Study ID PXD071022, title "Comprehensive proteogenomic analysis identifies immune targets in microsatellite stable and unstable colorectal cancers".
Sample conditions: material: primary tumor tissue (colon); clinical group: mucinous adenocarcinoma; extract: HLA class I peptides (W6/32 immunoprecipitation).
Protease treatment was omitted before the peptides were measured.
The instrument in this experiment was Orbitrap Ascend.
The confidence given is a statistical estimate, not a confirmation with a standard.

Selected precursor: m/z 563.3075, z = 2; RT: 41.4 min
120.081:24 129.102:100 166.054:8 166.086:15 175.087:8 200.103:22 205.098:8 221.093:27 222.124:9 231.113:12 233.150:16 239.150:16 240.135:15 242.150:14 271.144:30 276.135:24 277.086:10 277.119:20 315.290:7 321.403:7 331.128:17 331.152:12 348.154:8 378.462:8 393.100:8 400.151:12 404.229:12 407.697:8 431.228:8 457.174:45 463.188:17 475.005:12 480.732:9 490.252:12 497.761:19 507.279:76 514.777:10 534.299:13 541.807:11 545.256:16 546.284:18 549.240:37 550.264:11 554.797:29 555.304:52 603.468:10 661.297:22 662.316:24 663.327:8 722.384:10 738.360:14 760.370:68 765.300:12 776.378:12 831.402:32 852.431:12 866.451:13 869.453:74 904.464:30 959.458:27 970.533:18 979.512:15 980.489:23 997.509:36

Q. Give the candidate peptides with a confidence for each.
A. KQFKYGNQL
Probability: 99%
Other contenders: none

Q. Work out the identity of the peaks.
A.
m/z 120.081: imm F
m/z 239.150: b2-H2O
m/z 240.135: b2-NH3
m/z 242.150: y2-H2O
m/z 404.229: b3
m/z 431.228: y4
m/z 497.761: b8++
m/z 554.797: p-NH3++
m/z 722.384: y6
m/z 852.431: y7-NH3
m/z 866.451: b7
m/z 869.453: y7
m/z 980.489: y8-NH3
m/z 997.509: y8

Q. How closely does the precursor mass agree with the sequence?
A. Taking 563.3062 as the calculated m/z, the error equals +2.3 ppm.

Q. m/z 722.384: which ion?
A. The annotation at m/z 722.384 is y6, which stands for the last 6 residues (KYGNQL), charge 1+.